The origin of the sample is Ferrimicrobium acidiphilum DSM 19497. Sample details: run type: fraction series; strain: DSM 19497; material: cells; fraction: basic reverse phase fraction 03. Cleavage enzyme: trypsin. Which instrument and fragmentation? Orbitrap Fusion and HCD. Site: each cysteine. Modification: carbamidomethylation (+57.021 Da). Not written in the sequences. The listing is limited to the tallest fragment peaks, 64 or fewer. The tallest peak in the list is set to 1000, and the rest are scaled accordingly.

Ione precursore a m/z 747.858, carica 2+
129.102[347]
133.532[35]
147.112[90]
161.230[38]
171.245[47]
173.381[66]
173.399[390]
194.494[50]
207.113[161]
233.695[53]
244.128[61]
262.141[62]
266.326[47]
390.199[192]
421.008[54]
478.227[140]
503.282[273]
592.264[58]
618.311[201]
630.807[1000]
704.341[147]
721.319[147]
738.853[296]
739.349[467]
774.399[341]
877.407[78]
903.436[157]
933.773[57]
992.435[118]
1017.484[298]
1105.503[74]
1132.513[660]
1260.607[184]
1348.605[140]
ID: SFKDNEGVDLGADK
Match confidence: secure
Close rivals: -
Modifications: none
Molecular formula: C63H99N17O25
Theoretical neutral mass: 1493.6998 Da
From protein: Chaperone protein DnaK (dnaK, A0A0D8FY77)
Residues: 215-228
Organism: Ferrimicrobium acidiphilum
Precursor neutral mass: 1493.701 Da
Identified fragments: [(129.102, "y1-H2O"), (147.112, "y1"), (207.113, "a2"), (244.128, "y2-H2O"), (262.141, "y2"), (390.199, "y4"), (478.227, "b4"), (503.282, "y5"), (592.264, "b5"), (618.311, "y6"), (630.807, "y12++"), (704.341, "y13++"), (721.319, "b6"), (738.853, "precursor-H2O++"), (739.349, "precursor-NH3++"), (774.399, "y8"), (877.407, "b8"), (903.436, "y9"), (992.435, "b9"), (1017.484, "y10"), (1105.503, "b10"), (1132.513, "y11"), (1260.607, "y12"), (1348.605, "b13")]